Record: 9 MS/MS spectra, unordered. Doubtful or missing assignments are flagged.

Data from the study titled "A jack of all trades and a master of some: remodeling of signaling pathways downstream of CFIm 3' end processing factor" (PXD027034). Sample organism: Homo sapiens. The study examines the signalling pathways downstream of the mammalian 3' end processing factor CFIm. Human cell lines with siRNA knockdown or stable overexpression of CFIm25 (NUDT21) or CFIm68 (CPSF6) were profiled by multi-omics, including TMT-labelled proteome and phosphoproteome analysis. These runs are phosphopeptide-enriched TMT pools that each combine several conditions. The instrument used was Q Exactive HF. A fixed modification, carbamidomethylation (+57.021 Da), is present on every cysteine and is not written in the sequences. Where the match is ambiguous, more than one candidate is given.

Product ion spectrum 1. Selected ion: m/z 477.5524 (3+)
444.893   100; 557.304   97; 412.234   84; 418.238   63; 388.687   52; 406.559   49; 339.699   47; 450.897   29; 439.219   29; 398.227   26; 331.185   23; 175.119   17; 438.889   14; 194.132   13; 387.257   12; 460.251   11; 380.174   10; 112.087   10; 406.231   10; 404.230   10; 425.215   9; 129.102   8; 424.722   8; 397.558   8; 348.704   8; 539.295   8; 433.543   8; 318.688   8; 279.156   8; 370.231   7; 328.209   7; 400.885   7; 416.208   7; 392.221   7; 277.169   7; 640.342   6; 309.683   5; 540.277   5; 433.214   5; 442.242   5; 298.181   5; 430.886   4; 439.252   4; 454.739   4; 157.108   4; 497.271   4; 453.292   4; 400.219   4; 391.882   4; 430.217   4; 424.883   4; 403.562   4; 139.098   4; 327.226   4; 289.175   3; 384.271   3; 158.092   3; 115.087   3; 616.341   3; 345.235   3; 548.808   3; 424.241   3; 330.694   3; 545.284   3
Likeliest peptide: RGRS(+79.97)RT(+79.97)PPTSR
Conf.: firm, 99%
Mods: phosphorylation on S4 and phosphorylation on T6 | Molecular formula: C50H93N23O22P2 | Monoisotopic mass: 1429.6341 Da | Stretches of unproven order: R1-R3, S4-T6, P8-S10
Explained peaks:
175.119 y(1)+
460.251 y(4)+
557.304 y(5)+
279.156 y(5)++
370.231 b(3)+
157.108 y(1)-H2O+
158.092 y(1)-NH3+
442.242 y(4)-H2O+
539.295 y(5)-H2O+
540.277 y(5)-NH3+
640.342 y(6)-H3PO4+
439.252 b(4)-H3PO4+
298.181 b(5)-H3PO4++
388.687 b(6)-H3PO4++
444.893 precursor-H3PO4+++
112.087 immonium R-NH3

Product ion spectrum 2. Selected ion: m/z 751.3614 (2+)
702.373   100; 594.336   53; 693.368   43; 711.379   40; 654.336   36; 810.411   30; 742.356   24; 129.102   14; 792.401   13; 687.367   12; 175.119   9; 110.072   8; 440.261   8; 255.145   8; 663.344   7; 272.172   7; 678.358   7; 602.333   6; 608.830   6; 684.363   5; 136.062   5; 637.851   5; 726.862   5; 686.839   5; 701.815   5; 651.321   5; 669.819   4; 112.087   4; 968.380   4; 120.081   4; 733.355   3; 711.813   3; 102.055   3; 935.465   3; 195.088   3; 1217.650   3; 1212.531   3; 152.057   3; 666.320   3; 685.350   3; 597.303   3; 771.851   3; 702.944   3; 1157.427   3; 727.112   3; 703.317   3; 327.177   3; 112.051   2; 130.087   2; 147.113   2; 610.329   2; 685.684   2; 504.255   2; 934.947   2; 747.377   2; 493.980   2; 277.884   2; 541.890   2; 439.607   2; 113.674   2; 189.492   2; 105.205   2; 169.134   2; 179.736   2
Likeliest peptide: no reliable match

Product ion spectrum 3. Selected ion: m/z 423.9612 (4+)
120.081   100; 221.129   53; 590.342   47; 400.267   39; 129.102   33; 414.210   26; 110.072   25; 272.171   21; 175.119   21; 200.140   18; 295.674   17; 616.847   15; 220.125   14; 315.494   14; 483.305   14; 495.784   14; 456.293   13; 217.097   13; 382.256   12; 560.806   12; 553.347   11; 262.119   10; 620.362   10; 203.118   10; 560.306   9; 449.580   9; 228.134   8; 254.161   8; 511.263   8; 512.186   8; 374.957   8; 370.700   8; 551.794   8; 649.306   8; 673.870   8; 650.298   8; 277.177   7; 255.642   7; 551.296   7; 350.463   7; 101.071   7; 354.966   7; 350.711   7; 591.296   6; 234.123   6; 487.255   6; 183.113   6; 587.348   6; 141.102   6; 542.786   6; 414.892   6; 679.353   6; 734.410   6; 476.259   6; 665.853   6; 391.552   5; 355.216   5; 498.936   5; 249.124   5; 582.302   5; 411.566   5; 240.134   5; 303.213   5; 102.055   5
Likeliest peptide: TFNLEKQNHT(+79.97)PRK
Conf.: firm, 99%
Mods: phosphorylation on T10 | Molecular formula: C70H114N23O24P | Monoisotopic mass: 1691.8145 Da | Stretches of unproven order: T1-F2, E5-T10, R12-K13
Explained peaks:
303.213 y(2)+
400.267 y(3)+
665.853 y(10)++
249.124 b(2)+
476.259 b(4)+
129.102 y(1)-H2O+
382.256 y(3)-H2O+
483.305 y(4)-H3PO4+
620.362 y(5)-H3PO4+
734.410 y(6)-H3PO4+
495.784 y(8)-H3PO4++
560.306 y(9)-H3PO4++
616.847 y(10)-H3PO4++
673.870 y(11)-H3PO4++
221.129 a(2)+
101.071 immonium Q
102.055 immonium E
110.072 immonium H
120.081 immonium F
560.806 y(9)-H3PO4++ iso1

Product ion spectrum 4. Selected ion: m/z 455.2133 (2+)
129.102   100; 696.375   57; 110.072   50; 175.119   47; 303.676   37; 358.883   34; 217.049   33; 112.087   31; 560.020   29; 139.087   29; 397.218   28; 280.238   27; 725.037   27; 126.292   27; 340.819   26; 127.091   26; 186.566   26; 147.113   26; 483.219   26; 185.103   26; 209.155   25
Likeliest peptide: no reliable match

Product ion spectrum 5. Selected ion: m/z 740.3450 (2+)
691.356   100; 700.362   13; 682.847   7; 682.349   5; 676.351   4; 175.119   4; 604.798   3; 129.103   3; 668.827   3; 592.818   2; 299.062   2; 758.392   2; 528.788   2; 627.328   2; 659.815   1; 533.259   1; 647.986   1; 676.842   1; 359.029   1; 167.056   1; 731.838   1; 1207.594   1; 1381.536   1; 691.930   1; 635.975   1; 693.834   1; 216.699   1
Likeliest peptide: not identified

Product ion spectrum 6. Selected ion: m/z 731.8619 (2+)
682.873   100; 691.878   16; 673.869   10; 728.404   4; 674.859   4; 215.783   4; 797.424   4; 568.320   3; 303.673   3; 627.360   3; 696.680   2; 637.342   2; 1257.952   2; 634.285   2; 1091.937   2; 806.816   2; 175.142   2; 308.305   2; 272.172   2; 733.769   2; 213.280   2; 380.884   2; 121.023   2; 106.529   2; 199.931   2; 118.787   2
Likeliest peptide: unknown

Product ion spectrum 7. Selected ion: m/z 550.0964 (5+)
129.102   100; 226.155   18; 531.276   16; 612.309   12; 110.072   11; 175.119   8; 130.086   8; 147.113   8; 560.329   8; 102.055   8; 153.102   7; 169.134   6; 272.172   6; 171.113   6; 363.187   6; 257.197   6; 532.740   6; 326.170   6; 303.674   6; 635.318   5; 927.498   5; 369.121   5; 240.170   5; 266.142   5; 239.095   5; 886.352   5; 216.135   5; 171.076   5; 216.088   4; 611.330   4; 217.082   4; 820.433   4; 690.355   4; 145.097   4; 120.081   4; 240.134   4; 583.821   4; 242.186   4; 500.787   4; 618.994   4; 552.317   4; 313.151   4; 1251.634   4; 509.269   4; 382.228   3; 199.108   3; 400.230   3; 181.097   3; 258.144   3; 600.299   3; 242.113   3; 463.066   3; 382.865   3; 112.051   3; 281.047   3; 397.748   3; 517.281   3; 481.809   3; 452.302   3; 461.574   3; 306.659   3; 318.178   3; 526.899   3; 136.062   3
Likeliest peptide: unidentified

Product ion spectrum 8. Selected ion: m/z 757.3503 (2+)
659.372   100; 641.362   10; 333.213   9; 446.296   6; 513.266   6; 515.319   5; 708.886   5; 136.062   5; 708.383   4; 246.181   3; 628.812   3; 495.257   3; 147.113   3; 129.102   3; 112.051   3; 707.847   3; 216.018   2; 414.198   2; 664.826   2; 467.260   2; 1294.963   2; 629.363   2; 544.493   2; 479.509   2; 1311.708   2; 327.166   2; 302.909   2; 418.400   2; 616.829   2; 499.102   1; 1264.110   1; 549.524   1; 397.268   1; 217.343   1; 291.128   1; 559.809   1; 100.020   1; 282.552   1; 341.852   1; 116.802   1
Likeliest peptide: unidentified

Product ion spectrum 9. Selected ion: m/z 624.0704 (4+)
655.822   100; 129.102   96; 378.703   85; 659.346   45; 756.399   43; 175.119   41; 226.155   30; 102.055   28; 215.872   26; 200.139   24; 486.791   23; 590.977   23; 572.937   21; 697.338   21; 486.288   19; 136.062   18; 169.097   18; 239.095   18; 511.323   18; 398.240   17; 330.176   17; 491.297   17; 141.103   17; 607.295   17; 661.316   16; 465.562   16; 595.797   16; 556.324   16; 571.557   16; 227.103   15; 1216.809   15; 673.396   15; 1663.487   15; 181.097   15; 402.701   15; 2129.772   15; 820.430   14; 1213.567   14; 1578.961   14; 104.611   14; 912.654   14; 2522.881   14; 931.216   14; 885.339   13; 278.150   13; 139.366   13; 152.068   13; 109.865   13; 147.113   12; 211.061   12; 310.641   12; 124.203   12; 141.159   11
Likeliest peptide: unknown